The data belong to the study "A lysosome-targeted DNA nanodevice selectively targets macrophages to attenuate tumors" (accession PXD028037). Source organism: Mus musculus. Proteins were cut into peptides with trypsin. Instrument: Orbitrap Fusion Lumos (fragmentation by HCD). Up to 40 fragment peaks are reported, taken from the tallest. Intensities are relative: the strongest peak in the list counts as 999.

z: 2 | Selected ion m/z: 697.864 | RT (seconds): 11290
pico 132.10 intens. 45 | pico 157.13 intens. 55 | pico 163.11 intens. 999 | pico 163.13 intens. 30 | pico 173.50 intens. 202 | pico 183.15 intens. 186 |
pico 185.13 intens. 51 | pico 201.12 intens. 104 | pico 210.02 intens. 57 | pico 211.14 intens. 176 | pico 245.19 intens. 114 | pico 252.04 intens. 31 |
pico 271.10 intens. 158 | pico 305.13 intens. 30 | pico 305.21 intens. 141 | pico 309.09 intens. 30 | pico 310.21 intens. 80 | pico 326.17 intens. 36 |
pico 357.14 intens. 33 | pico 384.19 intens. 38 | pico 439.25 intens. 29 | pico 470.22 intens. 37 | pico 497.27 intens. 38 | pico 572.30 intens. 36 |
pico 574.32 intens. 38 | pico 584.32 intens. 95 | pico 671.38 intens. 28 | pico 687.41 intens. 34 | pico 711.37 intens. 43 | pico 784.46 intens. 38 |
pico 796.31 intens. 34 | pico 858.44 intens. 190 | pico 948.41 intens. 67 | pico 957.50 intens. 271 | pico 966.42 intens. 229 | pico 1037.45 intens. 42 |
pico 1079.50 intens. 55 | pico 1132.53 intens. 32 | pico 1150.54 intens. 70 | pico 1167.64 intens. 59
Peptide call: LGPSDYFGEIALL
How sure: 90%
Formula: C66H99N13O20 | Explained intensity: 16% | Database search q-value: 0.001 | Precursor neutral mass: 1393.713 Da | Peptide ends: one end was not made by the enzyme | Order not shown by the fragments: L1-D5, Y6-E9
What each peak is: 132.10 -> y(1)+, 245.19 -> y(2)+, 470.22 -> b(5)+, 948.41 -> b(9)-H2O+, 966.42 -> b(9)+, 1079.50 -> b(10)+, 1132.53 -> b(11)-H2O+, 1150.54 -> b(11)+